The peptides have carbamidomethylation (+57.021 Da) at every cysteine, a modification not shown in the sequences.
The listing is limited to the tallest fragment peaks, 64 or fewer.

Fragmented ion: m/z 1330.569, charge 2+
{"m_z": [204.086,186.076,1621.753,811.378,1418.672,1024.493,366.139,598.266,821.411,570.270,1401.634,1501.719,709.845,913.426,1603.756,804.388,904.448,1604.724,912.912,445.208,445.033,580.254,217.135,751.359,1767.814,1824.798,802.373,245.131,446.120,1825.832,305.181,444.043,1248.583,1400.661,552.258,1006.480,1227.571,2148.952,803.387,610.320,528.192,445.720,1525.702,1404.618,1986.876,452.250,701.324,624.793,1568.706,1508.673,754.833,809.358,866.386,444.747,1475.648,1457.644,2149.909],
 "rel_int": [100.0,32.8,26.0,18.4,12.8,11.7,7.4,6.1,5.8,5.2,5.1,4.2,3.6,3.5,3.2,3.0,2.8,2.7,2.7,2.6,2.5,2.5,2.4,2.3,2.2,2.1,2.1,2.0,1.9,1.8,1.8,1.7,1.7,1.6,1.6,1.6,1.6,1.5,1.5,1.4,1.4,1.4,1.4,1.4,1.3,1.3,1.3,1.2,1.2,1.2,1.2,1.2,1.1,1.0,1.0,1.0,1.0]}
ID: IMESHPN(HexNAc3Hex3Fuc1)GTFSAK
Confidence in the match: 90%
Other possibilities: none found
Modifications: an N-glycan of composition HexNAc3Hex3Fuc1 on N7; Elemental formula: C109H174N20O54S; Intensity explained: 77%; Order not shown by the fragments: I1-M2, E3-H5, P6-N7, S11-K13
Peaks accounted for: HexNAc oxonium 204.086 | HexNAc-H2O oxonium 186.076 | Y1 1621.753 | Y1++ 811.378 | Y0 1418.672 | HexHexNAc oxonium 366.139 | b5 598.266 | y8 821.411 | a5 570.270 | Y0++ 709.845 | y8-NH3 804.388 | Y2++ 912.912 | b5-H2O 580.254 | a2 217.135 | Y1+Fuc 1767.814 | b2 245.131 | y3 305.181 | Y4 2148.952 | y6 610.320 | Hex2HexNAc oxonium 528.192 | Y3 1986.876 | y4 452.250 | b7 809.358 | b8 866.386

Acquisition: The proteins were cleaved with trypsin. MS2 spectra: HCD, acquired on Q Exactive.